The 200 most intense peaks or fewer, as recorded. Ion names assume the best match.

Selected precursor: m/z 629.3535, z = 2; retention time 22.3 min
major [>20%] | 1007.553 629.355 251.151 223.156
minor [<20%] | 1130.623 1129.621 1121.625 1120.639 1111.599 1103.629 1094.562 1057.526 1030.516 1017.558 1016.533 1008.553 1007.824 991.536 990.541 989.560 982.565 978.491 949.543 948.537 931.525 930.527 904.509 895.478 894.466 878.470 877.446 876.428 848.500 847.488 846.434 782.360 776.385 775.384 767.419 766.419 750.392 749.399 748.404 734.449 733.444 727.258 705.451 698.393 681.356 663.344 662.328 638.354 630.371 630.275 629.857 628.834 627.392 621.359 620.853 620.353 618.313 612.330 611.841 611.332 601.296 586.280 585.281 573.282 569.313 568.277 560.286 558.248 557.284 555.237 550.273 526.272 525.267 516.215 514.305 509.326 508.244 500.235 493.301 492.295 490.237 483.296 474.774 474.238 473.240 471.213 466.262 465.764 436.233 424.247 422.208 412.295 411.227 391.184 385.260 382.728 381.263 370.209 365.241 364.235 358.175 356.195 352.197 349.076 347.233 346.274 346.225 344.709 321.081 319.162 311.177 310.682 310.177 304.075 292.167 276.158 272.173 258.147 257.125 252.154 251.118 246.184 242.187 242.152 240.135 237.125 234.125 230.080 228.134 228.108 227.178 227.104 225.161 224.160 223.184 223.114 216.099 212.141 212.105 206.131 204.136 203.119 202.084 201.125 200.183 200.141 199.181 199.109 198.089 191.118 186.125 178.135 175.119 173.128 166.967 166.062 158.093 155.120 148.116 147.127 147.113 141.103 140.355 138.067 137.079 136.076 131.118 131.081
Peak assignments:
136.076  imm Y
137.079  imm Y 13C
147.113  y1
148.116  y1 13C
198.089  int. NT-H2O
199.181  int. LL-CO
200.141  int. IN-CO
200.183  int. LL-CO 13C
216.099  int. NT
223.156  a2
224.160  a2 13C
227.178  int. LL
228.134  int. IN
242.152  int. LQ
251.151  b2
252.154  b2 13C
257.125  int. QQ
292.167  y2-H2O
310.177  y2
311.177  y2 13C
346.225  b3-H2O
356.195  int. QIN
364.235  b3
365.241  b3 13C
370.209  int. LQQ
411.227  y3
424.247  b7^2
465.764  b8-H2O^2
466.262  b8-H2O^2 13C
474.774  b8^2
483.296  int. LLQQ
492.295  b4
493.301  b4 13C
508.244  y4-NH3
525.267  y4
526.272  y4 13C
620.353  b5
621.359  b5 13C
629.355  parent^2
629.857  parent^2 13C
638.354  y5
733.444  b6
734.449  b6 13C
748.404  y6-H2O
749.399  y6-NH3
766.419  y6
767.419  y6 13C
847.488  b7
877.446  y7-NH3
894.466  y7
930.527  b8-H2O
931.525  b8-H2O 13C
948.537  b8
949.543  b8 13C
989.560  y8-H2O
990.541  y8-NH3
991.536  y8-NH3 13C
1007.553  y8
1008.553  y8 13C
1094.562  b9-NH3
1103.629  y9-NH3
1111.599  b9
1120.639  y9
Possible identities: {"HLLQQINTYK": "99%"}
Error: +3.8 ppm | Bonds covered: 9 of 9

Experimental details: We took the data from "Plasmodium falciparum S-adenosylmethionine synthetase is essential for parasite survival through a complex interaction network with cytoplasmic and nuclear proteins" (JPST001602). Recorded for this sample: organism: Plasmodium falciparum; strain: NF54; extract: streptavidin pull-down of biotinylated proteins; method: nanoLC-MS/MS Orbitrap Exploris 480 DDA positive mode. For digestion, trypsin was used. Fragmentation = HCD.